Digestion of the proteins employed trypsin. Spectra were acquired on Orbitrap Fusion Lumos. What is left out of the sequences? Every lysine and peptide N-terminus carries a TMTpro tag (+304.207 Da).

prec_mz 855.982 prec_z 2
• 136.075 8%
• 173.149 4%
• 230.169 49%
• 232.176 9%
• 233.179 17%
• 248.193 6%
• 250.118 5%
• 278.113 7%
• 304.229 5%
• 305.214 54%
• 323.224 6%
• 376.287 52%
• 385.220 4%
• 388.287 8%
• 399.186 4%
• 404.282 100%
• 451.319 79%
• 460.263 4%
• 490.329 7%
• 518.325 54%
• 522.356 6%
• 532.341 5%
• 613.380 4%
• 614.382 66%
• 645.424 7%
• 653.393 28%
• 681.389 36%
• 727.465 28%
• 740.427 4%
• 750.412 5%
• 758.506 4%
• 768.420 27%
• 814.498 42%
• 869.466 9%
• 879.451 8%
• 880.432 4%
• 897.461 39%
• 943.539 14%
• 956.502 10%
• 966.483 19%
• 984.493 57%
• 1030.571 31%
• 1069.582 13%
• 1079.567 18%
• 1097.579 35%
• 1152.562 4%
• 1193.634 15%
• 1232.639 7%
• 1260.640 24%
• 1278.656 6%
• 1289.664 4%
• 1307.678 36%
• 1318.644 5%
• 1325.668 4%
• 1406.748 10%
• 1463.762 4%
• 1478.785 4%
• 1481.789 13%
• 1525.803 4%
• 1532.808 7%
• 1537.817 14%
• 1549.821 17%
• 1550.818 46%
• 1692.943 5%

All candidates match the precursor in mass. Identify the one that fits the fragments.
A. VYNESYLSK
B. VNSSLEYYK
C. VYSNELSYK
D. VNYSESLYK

Chosen: D (VNYSESLYK).

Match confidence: firm, 99%
Interpreted peaks:
451.32 → y1+
614.38 → y2+
727.47 → y3+
814.50 → y4+
943.54 → y5+
1030.57 → y6+
1193.63 → y7+
1307.68 → y8+
404.28 → b1+
518.33 → b2+
681.39 → b3+
768.42 → b4+
897.46 → b5+
984.49 → b6+
1097.58 → b7+
1260.64 → b8+
1289.66 → y8-H2O+
750.41 → b4-H2O+
879.45 → b5-H2O+
880.43 → b5-NH3+
966.48 → b6-H2O+
1079.57 → b7-H2O+
376.29 → a1+
490.33 → a2+
653.39 → a3+
740.43 → a4+
869.47 → a5+
956.50 → a6+
1069.58 → a7+
1232.64 → a8+
250.12 → internal NY-CO
278.11 → internal NY
136.08 → Imm-Y
305.21 → intact tag